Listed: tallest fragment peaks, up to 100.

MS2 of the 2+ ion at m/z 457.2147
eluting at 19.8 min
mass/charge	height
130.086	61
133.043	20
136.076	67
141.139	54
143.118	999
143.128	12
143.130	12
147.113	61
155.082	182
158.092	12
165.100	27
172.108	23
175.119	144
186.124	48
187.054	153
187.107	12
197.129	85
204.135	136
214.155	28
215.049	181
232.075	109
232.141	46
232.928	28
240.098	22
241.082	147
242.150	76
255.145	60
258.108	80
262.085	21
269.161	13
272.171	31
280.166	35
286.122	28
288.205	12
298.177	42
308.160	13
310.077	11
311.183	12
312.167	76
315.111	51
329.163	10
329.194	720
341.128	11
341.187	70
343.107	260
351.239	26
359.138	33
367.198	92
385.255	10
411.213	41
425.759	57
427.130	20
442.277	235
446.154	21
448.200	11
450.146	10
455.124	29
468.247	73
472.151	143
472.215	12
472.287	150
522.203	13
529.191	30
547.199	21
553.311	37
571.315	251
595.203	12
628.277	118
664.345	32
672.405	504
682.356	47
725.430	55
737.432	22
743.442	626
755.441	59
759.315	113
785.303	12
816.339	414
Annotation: 175.12 y1 +R | 232.14 y2 +G | 329.19 y3 +P | 442.28 y4 +L | 571.32 y5 +E | 215.05 b2 +C[+39.9949]A | 343.11 b3 +Q | 472.15 b4 +E | 158.09 y1-NH3 | 311.18 y3-H2O | 312.17 y3-NH3 | 553.31 y5-H2O | 682.36 y6-NH3 | 341.19 y6-H2O 2+ | 455.12 b4-NH3 | 187.05 a2 | 315.11 a3 | 468.25 internal-QELP
Peptide: C[+39.9949]AQELPGR - 75%

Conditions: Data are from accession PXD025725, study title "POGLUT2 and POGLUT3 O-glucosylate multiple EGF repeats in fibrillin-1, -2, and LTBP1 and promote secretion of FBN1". Origin (species): Homo sapiens. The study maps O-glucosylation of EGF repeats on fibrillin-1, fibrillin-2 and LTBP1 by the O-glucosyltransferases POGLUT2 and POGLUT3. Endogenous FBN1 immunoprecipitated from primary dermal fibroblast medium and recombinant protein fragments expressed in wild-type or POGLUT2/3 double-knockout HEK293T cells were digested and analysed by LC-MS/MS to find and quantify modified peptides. The sample: strain: HEK293T; material: recombinant protein purified from conditioned medium; genotype: wild type; protein: FBN2 N-terminal fragment. Proteolytic enzyme: trypsin. Acquisition details: instrument Q Exactive, fragmentation HCD.